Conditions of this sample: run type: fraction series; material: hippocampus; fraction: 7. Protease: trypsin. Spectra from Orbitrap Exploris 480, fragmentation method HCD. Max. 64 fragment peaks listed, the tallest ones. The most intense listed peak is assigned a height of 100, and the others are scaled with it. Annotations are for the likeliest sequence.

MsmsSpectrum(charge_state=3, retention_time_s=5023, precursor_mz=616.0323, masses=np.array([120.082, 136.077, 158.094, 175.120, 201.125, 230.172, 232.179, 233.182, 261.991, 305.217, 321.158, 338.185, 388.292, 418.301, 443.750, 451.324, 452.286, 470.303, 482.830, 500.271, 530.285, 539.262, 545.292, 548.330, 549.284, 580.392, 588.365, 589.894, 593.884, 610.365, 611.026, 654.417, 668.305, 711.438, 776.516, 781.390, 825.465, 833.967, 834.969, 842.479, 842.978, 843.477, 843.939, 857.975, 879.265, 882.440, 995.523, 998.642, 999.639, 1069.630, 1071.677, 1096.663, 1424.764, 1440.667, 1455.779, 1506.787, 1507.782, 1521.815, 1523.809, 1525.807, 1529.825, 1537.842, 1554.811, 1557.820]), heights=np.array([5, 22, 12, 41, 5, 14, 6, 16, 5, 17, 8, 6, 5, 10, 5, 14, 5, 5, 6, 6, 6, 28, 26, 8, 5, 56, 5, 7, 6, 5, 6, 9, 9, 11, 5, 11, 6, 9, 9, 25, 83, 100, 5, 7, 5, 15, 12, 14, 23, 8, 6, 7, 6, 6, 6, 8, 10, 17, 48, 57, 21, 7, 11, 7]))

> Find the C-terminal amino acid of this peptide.
R, arginine.

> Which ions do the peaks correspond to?
- 175.120: y1 +R
- 338.185: y2 +Y
- 539.262: y5 +GGS
- 668.305: y6 +E
- 781.390: y7 +L
- 882.440: y8 +T
- 995.523: y9 +L
- 482.830: b3²⁺ +(tmtpro)-NK(tmtpro)L
- 589.894: b5²⁺ +TL
- 654.417: b6²⁺ +E
- 711.438: b8²⁺ +GG
- 158.094: y1-NH3
- 321.158: y2-NH3
- 136.077: imm(Y)
- 305.217: intact tag

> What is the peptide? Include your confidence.
(tmtpro)-NK(tmtpro)LTLEGGSYR - 0.99

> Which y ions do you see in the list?
y1, y2, y5, y6, y7, y8 and y9.

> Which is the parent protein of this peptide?
Kalirin (Kalrn, A2CG49), residues 1856 to 1866.